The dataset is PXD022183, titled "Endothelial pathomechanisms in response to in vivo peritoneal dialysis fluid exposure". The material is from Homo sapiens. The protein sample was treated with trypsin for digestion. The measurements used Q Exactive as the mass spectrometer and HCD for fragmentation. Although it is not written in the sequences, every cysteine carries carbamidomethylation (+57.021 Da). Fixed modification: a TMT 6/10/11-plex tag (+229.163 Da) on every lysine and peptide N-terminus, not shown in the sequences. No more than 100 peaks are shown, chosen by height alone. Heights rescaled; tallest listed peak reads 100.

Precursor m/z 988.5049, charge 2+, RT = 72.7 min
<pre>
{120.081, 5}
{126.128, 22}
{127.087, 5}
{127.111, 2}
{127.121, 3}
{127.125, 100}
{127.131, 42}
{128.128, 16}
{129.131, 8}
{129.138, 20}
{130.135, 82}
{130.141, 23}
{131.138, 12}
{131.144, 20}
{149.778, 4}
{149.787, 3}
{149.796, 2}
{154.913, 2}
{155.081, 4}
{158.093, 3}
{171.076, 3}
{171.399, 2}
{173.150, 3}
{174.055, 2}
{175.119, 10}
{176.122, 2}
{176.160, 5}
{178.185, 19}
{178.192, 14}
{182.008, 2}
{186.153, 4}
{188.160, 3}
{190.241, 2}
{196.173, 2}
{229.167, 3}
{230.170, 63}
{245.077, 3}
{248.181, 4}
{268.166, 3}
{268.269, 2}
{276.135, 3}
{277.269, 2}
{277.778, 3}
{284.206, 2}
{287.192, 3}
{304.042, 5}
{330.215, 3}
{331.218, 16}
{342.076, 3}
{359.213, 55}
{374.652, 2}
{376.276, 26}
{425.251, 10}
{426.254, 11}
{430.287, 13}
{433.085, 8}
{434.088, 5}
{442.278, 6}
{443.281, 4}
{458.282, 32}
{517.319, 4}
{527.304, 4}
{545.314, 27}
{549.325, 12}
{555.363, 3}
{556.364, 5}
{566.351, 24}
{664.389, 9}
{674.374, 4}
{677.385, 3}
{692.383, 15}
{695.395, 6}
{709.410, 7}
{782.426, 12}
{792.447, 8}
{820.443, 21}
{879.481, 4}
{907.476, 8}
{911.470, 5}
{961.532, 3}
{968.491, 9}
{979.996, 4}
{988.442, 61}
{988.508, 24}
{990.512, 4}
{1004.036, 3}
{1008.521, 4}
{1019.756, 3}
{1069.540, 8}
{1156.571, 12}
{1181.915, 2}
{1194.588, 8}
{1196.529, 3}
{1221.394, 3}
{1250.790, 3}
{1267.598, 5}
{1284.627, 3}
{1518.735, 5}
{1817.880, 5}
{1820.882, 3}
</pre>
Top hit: EVSFQSTGESEW(kyn)K
Assignment confidence: 90%
Modified residues: oxidation to kynurenine on W12
Explained intensity: 74%
Bonds covered: 12 of 12
Protein match: Complement component 1 Q subcomponent-binding protein, mitochondrial (C1QBP, Q07021)
Explained peaks: 127.125: reporter ion; 130.135: reporter ion; 230.170: whole tag; 359.213: b1; 127.131: reporter ion; 458.282: b2; 545.314: b3; 376.276: y1; 988.508: parent²⁺; 566.351: y2; 130.141: reporter ion; 126.128: reporter ion; 820.443: b5; 129.138: reporter ion; 131.144: reporter ion; 331.218: a1; 128.128: reporter ion; 692.383: b4; 430.287: a2; 131.138: reporter ion; 1156.571: y8; 549.325: y2-NH3; 782.426: y4; 968.491: y6; 664.389: a4; 792.447: a5; 907.476: b6; 1069.540: y7; 129.131: reporter ion; 1194.588: b9; 695.395: y3; 911.470: y5; 1518.735: y11; 120.081: imm F; 1267.598: y9-NH3; 674.374: b4-H2O; 979.996: parent-NH3²⁺; 1008.521: b7; 527.304: b3-H2O; 879.481: a6; 990.512: b7-H2O; 517.319: a3; 1284.627: y9; 127.121: reporter ion; 677.385: y3-H2O; 276.135: int(FQ)